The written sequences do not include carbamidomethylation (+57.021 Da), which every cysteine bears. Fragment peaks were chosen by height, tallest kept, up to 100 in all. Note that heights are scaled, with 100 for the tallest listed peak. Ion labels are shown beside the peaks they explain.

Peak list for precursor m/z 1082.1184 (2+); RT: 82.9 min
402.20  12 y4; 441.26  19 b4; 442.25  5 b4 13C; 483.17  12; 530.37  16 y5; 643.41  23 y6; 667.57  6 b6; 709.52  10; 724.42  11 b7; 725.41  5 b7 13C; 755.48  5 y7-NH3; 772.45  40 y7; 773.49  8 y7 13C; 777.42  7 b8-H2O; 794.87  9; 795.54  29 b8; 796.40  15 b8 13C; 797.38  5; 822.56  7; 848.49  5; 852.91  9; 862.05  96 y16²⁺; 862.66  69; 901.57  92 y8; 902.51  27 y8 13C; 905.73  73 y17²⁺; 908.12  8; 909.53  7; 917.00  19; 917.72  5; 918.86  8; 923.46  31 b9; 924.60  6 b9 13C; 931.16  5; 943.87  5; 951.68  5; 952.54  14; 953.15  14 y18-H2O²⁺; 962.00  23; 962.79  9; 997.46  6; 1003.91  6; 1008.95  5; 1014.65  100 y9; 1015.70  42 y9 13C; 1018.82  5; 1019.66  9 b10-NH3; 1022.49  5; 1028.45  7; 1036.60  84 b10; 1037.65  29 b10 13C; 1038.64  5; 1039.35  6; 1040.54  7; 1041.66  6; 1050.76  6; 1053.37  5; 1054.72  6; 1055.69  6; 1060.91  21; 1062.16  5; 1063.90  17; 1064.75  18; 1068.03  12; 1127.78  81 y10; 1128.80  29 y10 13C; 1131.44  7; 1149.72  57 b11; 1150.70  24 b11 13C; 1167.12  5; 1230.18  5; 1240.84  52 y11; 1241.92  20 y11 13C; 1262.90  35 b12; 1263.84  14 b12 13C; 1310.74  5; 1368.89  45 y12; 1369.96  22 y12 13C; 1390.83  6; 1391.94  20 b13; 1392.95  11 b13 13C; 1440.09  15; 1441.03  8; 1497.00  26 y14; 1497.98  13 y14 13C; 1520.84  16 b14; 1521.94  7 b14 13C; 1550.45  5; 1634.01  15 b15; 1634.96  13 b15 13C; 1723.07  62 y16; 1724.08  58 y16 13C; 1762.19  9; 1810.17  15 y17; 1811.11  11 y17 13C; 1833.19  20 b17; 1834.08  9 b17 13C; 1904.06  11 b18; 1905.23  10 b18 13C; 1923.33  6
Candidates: {"[Delta:H(2)C(2)]-ITLSPEGAQLLLEEIQAALK": "strong, 85%"}
PTMs: an acetaldehyde adduct on the N-terminus
Monoisotopic mass: 2162.2198 Da
Error: +1.1 ppm
Explained intensity: 77%
Protein's organism: Bacillus subtilis
Observed mass: 2162.222 Da
Residues whose order the peaks leave open: I1-L3, P5-E6, L19-K20

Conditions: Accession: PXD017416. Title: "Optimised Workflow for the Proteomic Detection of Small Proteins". The material is from Bacillus subtilis subsp. subtilis str. 168. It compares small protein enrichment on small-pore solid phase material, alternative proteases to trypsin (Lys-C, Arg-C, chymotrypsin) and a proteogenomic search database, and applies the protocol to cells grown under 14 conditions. Sample conditions: strain: 168 trp+; material: cells (intracellular proteins); extract: Lys-C digest; method: LTQ Orbitrap Elite, CID. Digestion of the proteins employed trypsin. The spectra were recorded with CID fragmentation. Expect fragment mass errors of up to 0.5 m/z.